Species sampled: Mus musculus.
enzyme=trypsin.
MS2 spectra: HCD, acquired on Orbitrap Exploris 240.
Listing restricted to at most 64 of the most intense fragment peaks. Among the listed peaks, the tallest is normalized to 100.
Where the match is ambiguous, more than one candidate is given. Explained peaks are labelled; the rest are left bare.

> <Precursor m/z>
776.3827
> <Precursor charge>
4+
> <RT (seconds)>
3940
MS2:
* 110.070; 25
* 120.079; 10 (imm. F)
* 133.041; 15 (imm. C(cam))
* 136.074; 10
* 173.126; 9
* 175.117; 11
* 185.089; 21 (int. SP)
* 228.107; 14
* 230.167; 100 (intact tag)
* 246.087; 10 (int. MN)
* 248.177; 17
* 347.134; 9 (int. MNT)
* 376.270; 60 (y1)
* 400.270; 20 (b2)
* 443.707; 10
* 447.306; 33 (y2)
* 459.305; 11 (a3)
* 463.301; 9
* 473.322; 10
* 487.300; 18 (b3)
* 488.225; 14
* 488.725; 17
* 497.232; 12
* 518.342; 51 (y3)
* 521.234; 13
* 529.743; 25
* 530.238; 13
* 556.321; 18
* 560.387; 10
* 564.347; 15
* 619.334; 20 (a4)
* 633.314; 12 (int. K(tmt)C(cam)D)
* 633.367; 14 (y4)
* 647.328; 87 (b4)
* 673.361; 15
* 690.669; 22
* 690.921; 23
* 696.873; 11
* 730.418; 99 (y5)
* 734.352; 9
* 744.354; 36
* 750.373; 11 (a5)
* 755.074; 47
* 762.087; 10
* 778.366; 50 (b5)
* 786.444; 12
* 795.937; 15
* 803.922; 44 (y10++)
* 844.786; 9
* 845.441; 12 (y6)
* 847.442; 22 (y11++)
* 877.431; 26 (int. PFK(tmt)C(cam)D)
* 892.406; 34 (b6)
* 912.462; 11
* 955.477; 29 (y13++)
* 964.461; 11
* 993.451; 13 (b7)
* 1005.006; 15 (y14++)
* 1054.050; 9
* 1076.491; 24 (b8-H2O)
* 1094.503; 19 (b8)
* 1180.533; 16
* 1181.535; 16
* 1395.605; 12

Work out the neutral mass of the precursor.
3101.502 Da, from (m/z − 1.00728) × 4.

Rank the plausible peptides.
(tmt)-GISC(cam)MNTTVSESPFK(tmt)C(cam)DPDAAK(tmt)
ID confidence: 0.99
Next best: none in contention